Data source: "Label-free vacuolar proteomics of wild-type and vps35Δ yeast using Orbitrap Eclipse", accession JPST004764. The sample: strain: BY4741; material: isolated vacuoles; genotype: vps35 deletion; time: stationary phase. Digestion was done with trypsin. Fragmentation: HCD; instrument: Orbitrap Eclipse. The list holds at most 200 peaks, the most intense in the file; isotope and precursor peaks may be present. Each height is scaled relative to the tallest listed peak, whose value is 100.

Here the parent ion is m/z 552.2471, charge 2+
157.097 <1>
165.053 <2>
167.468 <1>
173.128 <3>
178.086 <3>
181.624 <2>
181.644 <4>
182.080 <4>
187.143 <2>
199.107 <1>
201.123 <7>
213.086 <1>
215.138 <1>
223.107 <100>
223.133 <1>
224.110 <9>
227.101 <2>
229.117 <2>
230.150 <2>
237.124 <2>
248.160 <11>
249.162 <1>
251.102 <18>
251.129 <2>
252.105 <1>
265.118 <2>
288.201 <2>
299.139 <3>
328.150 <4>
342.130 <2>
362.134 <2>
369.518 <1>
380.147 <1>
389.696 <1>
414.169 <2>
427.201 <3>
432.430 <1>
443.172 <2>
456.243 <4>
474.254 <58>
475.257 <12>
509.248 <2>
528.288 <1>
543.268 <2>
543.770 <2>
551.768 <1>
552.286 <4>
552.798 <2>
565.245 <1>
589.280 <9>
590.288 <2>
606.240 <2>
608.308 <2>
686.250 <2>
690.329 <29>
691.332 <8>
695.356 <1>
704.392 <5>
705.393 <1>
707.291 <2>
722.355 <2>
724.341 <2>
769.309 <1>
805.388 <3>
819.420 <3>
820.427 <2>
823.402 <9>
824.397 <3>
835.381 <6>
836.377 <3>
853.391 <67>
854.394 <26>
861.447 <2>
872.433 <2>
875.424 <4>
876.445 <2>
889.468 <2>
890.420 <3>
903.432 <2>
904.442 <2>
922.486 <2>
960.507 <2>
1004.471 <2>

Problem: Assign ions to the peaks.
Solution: 248.160 -> y2 +TK; 474.254 -> y4 +PE; 589.280 -> y5 +D; 690.329 -> y6 +T; 853.391 -> y7 +Y; 427.201 -> y7(2+); 251.102 -> b2 +SY; 414.169 -> b3 +Y; 230.150 -> y2-H2O; 456.243 -> y4-H2O; 229.117 -> y4-NH3(2+); 835.381 -> y7-H2O; 223.107 -> a2; 199.107 -> PE-CO internal; 213.086 -> DP internal; 227.101 -> PE internal; 237.124 -> YT-CO internal; 265.118 -> YT internal; 328.150 -> PET internal; 342.130 -> DPE internal; 362.134 -> YTD-H2O internal; 380.147 -> YTD internal; 224.110 -> a2 M+1; 249.162 -> y2 M+1; 252.105 -> b2 M+1; 475.257 -> y4 M+1; 590.288 -> y5 M+1; 691.332 -> y6 M+1; 854.394 -> y7 M+1

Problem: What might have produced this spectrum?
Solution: SYYTDPETK [very strong]

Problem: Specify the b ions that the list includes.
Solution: b2 and b3.

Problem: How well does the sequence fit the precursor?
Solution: The m/z calculates to 552.2482, so the error is -2.0 ppm.